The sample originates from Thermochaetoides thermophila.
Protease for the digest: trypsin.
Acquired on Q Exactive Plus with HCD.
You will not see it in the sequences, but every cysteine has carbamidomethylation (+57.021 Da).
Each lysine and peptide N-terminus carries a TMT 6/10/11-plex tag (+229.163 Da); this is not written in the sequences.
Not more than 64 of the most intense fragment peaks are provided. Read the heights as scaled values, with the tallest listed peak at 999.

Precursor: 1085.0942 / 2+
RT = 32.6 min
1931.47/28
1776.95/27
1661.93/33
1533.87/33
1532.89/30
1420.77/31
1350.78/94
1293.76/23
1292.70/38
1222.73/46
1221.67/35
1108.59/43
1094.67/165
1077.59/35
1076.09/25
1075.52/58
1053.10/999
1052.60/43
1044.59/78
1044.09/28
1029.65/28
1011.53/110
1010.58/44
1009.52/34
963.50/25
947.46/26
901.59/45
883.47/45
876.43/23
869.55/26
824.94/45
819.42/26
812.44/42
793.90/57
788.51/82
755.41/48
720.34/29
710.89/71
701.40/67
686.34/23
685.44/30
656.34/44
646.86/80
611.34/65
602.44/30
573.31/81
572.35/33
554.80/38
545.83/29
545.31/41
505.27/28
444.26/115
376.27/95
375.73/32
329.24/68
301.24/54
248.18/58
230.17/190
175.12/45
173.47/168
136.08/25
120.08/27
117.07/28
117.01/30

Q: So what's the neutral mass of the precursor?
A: It is 2168.174 Da, since (m/z − 1.00728) × 2 gives that value.

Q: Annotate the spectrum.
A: 175.12 y1; 572.35 y5; 685.44 y6; 869.55 y8; 1094.67 y10; 1222.73 y11; 1293.76 y12; 1350.78 y13; 329.24 b1; 444.26 b2; 573.31 b3; 720.34 b4; 819.42 b5; 876.43 b6; 947.46 b7; 1075.52 b8; 1532.89 y15-CH4SO; 1661.93 y16-CH4SO; 1776.95 y17-CH4SO; 656.34 b4-CH4SO; 755.41 b5-CH4SO; 812.44 b6-CH4SO; 883.47 b7-CH4SO; 1011.53 b8-CH4SO; 1108.59 b9-CH4SO; 301.24 a1; 545.31 a3; 1053.10 prec-CH4SO++; 1076.09 prec-H2O++; 230.17 intact tag

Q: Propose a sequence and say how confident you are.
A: VDEM(+15.99)VGAQPQALLGLLNR (secure, 99%)

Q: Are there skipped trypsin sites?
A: The peptide contains none.